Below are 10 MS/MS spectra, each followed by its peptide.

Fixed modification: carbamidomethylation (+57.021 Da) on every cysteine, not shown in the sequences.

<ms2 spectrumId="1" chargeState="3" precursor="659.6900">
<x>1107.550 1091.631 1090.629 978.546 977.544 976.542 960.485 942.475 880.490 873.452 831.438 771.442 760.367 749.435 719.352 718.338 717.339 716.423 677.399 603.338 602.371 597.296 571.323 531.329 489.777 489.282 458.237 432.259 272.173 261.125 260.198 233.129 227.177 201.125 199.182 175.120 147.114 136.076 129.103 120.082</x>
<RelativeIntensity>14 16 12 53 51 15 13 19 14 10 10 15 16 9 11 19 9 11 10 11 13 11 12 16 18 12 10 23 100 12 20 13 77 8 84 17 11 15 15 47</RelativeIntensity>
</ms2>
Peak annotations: y1 = 175.120, y2 = 272.173, y4 = 458.237, y5 = 571.323, y7 = 771.442, b6 = 760.367, b7 = 873.452, b8 = 960.485, b9 = 1107.550, b4-NH3 2+ = 233.129, b8-H2O = 942.475, imm F = 120.082, imm Y = 136.076
Putative IDs:
#1 RPLDDYISFVSLLADPR (prob. 99%)
Calculated monoisotopic mass: 1976.0367 Da | Precursor mass error: +5.8 ppm | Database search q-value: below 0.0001 | Measured neutral mass: 1976.048 Da

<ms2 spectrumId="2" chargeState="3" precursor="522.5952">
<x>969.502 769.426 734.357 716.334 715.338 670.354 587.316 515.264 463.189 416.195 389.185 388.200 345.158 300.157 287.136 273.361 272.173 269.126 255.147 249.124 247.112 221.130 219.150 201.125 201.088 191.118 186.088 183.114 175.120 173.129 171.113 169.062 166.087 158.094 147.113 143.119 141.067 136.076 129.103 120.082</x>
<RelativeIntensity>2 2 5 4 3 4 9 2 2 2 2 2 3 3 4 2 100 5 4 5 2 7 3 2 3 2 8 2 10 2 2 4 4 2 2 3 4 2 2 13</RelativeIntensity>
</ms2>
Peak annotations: y1 = 175.120, y2 = 272.173, y5 = 587.316, y6 = 734.357, b2 = 186.088, b3 = 287.136, y2-NH3 = 255.147, y6-CH4SO = 670.354, y7-CH4SO = 769.426, y9-CH4SO = 969.502, b2-NH3 = 169.062, b3-H2O = 269.126, b4-H2O = 416.195, b5-H2O = 515.264, b7-H2O = 715.338, b7-NH3 = 716.334, a2 = 158.094, VA-CO internal = 143.119, VA internal = 171.113, SL-CO internal = 173.129, SL-H2O internal = 183.114, AE internal = 201.088, SL internal = 201.125, TF-CO internal = 221.130, VM(ox) internal = 247.112, TF internal = 249.124, VAE internal = 300.157, EVM(ox)S internal = 463.189, imm F = 120.082
Putative IDs:
#1 ANTFVAEVM(ox)SLDPR (prob. 90%)
Calculated monoisotopic mass: 1564.7555 Da | Precursor mass error: +5.2 ppm | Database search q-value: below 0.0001 | Measured neutral mass: 1564.764 Da

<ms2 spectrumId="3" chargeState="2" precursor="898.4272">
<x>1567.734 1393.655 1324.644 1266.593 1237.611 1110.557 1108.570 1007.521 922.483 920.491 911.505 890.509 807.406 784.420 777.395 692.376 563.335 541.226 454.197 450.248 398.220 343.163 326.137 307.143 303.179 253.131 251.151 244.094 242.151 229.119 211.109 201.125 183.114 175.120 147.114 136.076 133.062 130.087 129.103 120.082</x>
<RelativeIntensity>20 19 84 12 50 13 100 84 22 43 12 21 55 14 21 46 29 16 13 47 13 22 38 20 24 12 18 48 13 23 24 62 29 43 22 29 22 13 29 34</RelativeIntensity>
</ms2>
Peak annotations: y1 = 175.120, y2 = 303.179, y3 = 450.248, y4 = 563.335, y5 = 692.376, y6 = 807.406, y7 = 920.491, y8 = 1007.521, y9 = 1108.570, y10 = 1237.611, y11 = 1324.644, y13 = 1567.734, b2 = 229.119, b2-H2O = 211.109, b3-H2O = 326.137, b4-H2O = 454.197, b5-H2O = 541.226, a2 = 201.125, DQ internal = 244.094, VDQ internal = 343.163, imm F = 120.082
Putative IDs:
#1 EVDQSETSLDELFQR (prob. 99%)
Calculated monoisotopic mass: 1794.8272 Da | Precursor mass error: +7.0 ppm | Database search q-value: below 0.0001 | Measured neutral mass: 1794.840 Da

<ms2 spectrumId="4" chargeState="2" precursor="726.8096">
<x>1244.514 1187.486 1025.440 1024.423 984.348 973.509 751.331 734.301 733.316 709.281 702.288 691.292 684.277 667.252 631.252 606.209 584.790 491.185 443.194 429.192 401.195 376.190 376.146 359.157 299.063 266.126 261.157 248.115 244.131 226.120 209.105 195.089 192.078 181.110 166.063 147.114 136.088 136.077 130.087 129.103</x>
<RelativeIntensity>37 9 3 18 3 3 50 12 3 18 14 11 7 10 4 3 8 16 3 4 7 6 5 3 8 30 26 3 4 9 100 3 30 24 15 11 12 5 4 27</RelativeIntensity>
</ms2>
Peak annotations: y1 = 147.114, y2 = 261.157, y3 = 376.190, y6 = 751.331, y9 = 1024.423, y10 = 1187.486, y11 = 1244.514, y12 2+ = 691.292, b2 = 209.105, b3 = 266.126, b4 = 429.192, b7 = 702.288, y1-H2O = 129.103, y1-NH3 = 130.087, y2-NH3 = 244.131, y3-NH3 = 359.157, y6-H2O = 733.316, y6-NH3 = 734.301, b3-H2O = 248.115, b7-H2O = 684.277, a2 = 181.110, a4 = 401.195, HG internal = 195.089, imm Y = 136.077
Putative IDs:
#1 AHGYGSEPYDDNK (prob. 99%)
Calculated monoisotopic mass: 1451.5953 Da | Precursor mass error: +6.4 ppm | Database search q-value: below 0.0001 | Measured neutral mass: 1451.605 Da

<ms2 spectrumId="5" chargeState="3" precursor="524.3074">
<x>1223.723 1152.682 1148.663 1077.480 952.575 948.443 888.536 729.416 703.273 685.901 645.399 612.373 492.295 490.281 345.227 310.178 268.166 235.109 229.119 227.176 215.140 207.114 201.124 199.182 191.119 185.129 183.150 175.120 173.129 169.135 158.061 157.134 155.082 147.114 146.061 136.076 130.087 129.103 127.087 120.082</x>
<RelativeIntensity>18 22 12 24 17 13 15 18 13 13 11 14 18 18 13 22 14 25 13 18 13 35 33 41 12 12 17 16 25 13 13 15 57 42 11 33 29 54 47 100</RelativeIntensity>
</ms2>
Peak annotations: y1 = 147.114, y2 = 310.178, y7 = 952.575, y9 = 1152.682, y10 = 1223.723, y10 2+ = 612.373, y11 2+ = 685.901, y12 2+ = 729.416, b2 = 201.124, b10 = 1148.663, y1-H2O = 129.103, y1-NH3 = 130.087, a2 = 173.129, LL-CO internal = 199.182, SF-CO internal = 207.114, LL internal = 227.176, SF internal = 235.109, imm F = 120.082, imm Y = 136.076
Putative IDs:
#1 ISFASLYRPLLYK (prob. 99%)
Calculated monoisotopic mass: 1569.8919 Da | Precursor mass error: +5.4 ppm | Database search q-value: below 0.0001 | Measured neutral mass: 1569.900 Da

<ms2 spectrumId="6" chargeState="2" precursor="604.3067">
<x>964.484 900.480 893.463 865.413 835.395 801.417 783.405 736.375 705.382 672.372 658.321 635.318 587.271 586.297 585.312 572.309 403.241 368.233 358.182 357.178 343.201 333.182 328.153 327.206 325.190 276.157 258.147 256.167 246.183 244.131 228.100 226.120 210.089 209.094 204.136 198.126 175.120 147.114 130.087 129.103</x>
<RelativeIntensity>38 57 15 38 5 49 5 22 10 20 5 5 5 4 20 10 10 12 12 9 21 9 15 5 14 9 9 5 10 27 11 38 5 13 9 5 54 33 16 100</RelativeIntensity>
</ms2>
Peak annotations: y1 = 175.120, y5 = 635.318, y6 = 736.375, y7 = 865.413, y8 = 964.484, b2 = 244.131, b3 = 343.201, y6-CH4SO = 672.372, y7-CH4SO = 801.417, y8-CH4SO = 900.480, b2-H2O = 226.120, b3-H2O = 325.190, precursor-CH4SO 2+ = 572.309
Putative IDs:
#1 DKVETEM(ox)IAR (prob. 99%)
Calculated monoisotopic mass: 1206.5914 Da | Precursor mass error: +6.1 ppm | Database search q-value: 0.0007 | Measured neutral mass: 1206.599 Da

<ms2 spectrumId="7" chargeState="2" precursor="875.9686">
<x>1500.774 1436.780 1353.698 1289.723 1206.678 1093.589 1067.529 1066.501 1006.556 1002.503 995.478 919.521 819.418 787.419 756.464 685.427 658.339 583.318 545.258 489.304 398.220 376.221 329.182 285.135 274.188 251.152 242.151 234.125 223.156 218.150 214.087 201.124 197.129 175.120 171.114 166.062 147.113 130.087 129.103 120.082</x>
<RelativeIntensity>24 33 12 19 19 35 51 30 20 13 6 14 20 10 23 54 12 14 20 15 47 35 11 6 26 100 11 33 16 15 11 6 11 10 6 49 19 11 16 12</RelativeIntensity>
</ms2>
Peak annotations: y1 = 147.113, y2 = 218.150, y4 = 376.221, y5 = 489.304, y7 = 685.427, y8 = 756.464, y9 = 919.521, y10 = 1006.556, y11 = 1093.589, y12 = 1206.678, y13 = 1353.698, y14 = 1500.774, y15 2+ = 819.418, b2 = 251.152, b3 = 398.220, b4 = 545.258, b5 = 658.339, b8 = 995.478, b9 = 1066.501, y1-H2O = 129.103, y1-NH3 = 130.087, y2-NH3 = 201.124, y14-CH4SO = 1436.780, y15-CH4SO 2+ = 787.419, b9-CH4SO = 1002.503, a2 = 223.156, PV internal = 197.129, HF internal = 285.135, imm F = 120.082
Putative IDs:
#1 IHFM(ox)LSSYAPVISAAK (prob. 99%)
Calculated monoisotopic mass: 1749.9124 Da | Precursor mass error: +5.9 ppm | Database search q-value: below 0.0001 | Measured neutral mass: 1749.923 Da

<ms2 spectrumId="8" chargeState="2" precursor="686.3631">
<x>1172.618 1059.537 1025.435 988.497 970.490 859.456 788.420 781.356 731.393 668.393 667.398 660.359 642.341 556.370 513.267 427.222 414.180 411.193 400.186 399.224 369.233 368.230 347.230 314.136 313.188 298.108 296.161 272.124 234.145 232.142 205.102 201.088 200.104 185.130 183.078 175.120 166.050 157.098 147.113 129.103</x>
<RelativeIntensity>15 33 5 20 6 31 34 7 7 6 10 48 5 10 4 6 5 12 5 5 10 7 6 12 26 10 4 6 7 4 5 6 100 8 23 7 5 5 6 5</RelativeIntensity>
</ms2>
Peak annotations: y1 = 147.113, y2 = 234.145, y3 = 347.230, y6 = 660.359, y7 = 731.393, y8 = 788.420, y9 = 859.456, y10 = 988.497, y11 = 1059.537, y12 = 1172.618, b2 = 200.104, b3 = 313.188, b5 = 513.267, y1-H2O = 129.103, y6-H2O = 642.341, y10-H2O = 970.490, b2-NH3 = 183.078, b3-NH3 = 296.161, IA internal = 185.130, AE internal = 201.088, AEA internal = 272.124, PTD internal = 314.136, PTDI internal = 427.222
Putative IDs:
#1 AQIAEAGAPTDISK (prob. 99%)
Calculated monoisotopic mass: 1370.7042 Da | Precursor mass error: +5.5 ppm | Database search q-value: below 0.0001 | Measured neutral mass: 1370.712 Da

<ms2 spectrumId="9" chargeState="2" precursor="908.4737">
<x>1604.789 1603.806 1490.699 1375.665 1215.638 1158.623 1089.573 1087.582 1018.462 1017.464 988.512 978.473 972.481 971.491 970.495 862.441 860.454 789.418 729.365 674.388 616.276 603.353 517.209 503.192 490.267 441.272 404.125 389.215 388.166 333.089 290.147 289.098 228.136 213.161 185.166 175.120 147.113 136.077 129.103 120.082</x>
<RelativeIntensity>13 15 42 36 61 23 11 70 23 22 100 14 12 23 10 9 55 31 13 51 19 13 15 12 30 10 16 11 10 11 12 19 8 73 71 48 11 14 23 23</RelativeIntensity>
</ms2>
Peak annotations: y1 = 175.120, y2 = 290.147, y3 = 389.215, y4 = 490.267, y5 = 603.353, y6 = 674.388, y7 = 789.418, y8 = 860.454, y9 = 988.512, y10 = 1087.582, y11 = 1158.623, y12 = 1215.638, y13 = 1375.665, y14 = 1490.699, y15 = 1603.806, b2 = 213.161, b4 = 441.272, b7 = 729.365, y9-H2O = 970.495, y9-NH3 = 971.491, a2 = 185.166, VQ internal = 228.136, CGA internal = 289.098, DCG internal = 333.089, CGAV internal = 388.166, DCGA internal = 404.125
Putative IDs:
#1 VLLDCGAVQADALTVDR (prob. 99%)
Calculated monoisotopic mass: 1814.9196 Da | Precursor mass error: +7.3 ppm | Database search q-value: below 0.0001 | Measured neutral mass: 1814.933 Da

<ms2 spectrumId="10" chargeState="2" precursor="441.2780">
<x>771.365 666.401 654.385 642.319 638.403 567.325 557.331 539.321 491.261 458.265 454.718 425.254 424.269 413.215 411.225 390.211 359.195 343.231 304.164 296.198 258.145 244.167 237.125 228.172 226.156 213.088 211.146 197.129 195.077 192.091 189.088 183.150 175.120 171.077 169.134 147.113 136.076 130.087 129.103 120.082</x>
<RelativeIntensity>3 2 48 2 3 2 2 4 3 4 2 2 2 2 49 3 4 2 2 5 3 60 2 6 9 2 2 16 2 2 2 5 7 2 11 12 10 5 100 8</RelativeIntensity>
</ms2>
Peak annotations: y1 = 147.113, y2 = 244.167, y3 = 359.195, y4 = 458.265, y5 = 557.331, y6 = 654.385, b2 = 228.172, y1-H2O = 129.103, y1-NH3 = 130.087, y2-H2O = 226.156, y5-H2O = 539.321, b2-NH3 = 211.146, PVV internal = 296.198, PVVD internal = 411.225
Putative IDs:
#1 VKPVVDPK (prob. 99%)
Calculated monoisotopic mass: 880.5382 Da | Precursor mass error: +3.7 ppm | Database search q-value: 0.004 | Measured neutral mass: 880.541 Da

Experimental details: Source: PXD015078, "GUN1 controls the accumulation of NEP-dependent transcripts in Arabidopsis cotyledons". Material from Arabidopsis thaliana was analysed. Soluble protein extracts from 6-day-old seedlings grown on plates with or without the plastid translation inhibitor lincomycin were analysed by DDA proteomics to find chloroplast transit peptide fragments. Wild type and gun1 mutants were compared; the runs here are wild type (Col-0) only. The protease used was trypsin. The experiment used Q Exactive as its mass spectrometer.